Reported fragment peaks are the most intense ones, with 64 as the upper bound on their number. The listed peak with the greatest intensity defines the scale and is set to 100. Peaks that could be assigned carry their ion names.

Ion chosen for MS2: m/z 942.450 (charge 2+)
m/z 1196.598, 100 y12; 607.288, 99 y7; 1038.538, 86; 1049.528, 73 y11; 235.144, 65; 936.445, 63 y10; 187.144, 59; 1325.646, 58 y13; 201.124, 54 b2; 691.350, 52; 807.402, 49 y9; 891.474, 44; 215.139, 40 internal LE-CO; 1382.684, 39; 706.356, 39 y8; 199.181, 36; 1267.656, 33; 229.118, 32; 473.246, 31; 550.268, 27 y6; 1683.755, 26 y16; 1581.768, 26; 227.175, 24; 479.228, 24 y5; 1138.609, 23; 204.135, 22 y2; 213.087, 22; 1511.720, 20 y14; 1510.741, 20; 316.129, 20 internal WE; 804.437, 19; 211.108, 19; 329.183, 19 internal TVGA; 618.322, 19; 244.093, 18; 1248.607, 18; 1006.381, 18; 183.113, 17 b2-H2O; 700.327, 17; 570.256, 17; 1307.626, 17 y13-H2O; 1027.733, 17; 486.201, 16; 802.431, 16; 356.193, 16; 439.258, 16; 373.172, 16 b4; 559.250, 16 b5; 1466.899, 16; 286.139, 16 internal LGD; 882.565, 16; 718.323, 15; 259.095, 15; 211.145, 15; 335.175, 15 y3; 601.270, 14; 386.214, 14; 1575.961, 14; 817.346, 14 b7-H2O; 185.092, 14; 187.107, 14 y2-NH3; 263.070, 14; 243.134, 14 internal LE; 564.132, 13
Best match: SLGDWEFLETVGAGSMGK, probability 99%
Chemical formula: C83H126N20O28S; Explained intensity: 47%; Backbone bonds with an ion: 13 of 17; Species: Saccharomyces cerevisiae; Precursor neutral mass: 1882.885 Da; Order not fixed by the main ion series: S1-L2, G3-D4, G14-S15, G17-K18

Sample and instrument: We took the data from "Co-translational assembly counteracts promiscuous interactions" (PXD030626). The sample was taken from Saccharomyces cerevisiae. The study asks whether structural motifs in yeast nucleoporins drive co-translational assembly of nuclear pore subcomplexes. Quantitative mass spectrometry of StrepII-tagged Nsp1 pull-downs compared complex composition between Nup57 wild-type and Nup57 mutant strains (alpha-beta domain deletion and CCS1 chimeras with Nup82). The sample: material: affinity pull-down eluate. Proteins were cut into peptides with trypsin. The data come from Orbitrap Fusion Lumos. The peak lists were processed by MaxQuant, which moves fragments of known charge to their 1+ m/z.